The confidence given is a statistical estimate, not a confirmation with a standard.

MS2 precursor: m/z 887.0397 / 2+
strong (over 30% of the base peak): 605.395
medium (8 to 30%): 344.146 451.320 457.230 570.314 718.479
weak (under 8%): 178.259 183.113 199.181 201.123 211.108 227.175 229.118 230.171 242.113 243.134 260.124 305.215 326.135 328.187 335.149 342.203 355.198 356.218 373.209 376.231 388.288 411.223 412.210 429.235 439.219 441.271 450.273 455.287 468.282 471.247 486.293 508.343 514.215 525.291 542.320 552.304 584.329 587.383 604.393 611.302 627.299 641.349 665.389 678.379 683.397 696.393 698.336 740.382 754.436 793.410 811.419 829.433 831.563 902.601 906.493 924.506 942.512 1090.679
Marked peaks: 605.395 [y3+] | 718.479 [y4+] | 570.314 [b5+] | 457.230 [b4+] | 451.320 [y1+] | 344.146 [b3+] | 326.135 [b3-H2O+] | 342.203 [int DIL] | 508.343 [y2+] | 429.235 [a4+] | 683.397 [b6+] | 831.563 [y5+] | 439.219 [b4-H2O+] | 924.506 [b9-H2O+] | 373.209 [int ISTA] | 201.123 [a2+] | 552.304 [b5-H2O+] | 542.320 [a5+] | 455.287 [int DILI] | 229.118 [b2+] | 227.175 [int IL] | 305.215 [intact tag] | 441.271 [int VDIL] | 902.601 [y6+] | 328.187 [int VDI] | 211.108 [b2-H2O+] | 1090.679 [y8+] | 942.512 [b9+] | 199.181 [int IL-CO] | 587.383 [y3-H2O+] | 665.389 [b6-H2O+] | 242.113 [int STA-H2O] | 260.124 [int STA]
Best candidate: EVDILISTALIPGK(+304.21)
Probability correct: 99%
PTMs: a TMTpro tag on K14 | Calculated mass: 1772.0620 Da | Precursor mass error: +1.6 ppm | Explained intensity: 78% | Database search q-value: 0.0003 | From protein: NAD(P) transhydrogenase, mitochondrial (Nnt, Q61941) | Residues: 310-323 | Species: Mus musculus

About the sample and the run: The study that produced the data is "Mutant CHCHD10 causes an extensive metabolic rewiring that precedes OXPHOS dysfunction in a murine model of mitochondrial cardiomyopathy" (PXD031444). The analysed material came from Mus musculus. Sample conditions: material: heart. Protease for the digest: trypsin. Spectra were recorded on Orbitrap Fusion Lumos using HCD fragmentation.